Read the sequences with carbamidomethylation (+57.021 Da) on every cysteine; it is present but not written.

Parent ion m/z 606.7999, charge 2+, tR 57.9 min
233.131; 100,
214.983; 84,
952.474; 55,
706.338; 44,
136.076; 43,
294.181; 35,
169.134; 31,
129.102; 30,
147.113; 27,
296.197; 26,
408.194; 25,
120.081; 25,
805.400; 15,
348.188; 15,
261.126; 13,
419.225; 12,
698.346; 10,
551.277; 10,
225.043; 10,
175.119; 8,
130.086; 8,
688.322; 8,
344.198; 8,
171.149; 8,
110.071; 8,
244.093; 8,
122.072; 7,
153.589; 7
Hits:
  M(ox)IFVTGEAGSGK	high, 99%
Molecular formula: C52H85N13O18S; Monoisotopic mass: 1211.5856 Da; Mass error: -0.3 ppm; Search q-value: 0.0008; Protein match: AAA+ ATPase domain-containing protein (NAMH_1262, B9L5L7); Residues: 43-54; Measured neutral mass: 1211.585 Da; Residues whose order the peaks leave open: M1-I2, T5-E7, G9-G11
Identified fragments: 120.08 [imm(F)] | 129.10 [y1-H2O+] | 130.09 [y1-NH3+] | 147.11 [y1+] | 233.13 [a2+] | 261.13 [b2+] | 344.20 [b3-CH4SO+] | 348.19 [y4+] | 408.19 [b3+] | 419.23 [y5+] | 688.32 [y8-H2O+] | 706.34 [y8+] | 805.40 [y9+] | 952.47 [y10+]

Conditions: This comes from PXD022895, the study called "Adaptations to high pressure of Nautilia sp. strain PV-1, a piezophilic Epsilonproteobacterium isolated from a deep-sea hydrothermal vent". Sample species: Nautilia sp. PV-1. Recorded for this sample: strain: PV-1; material: cells; genome: NZ_CP026530. Proteins were digested with trypsin. The instrument in this experiment was Q Exactive HF.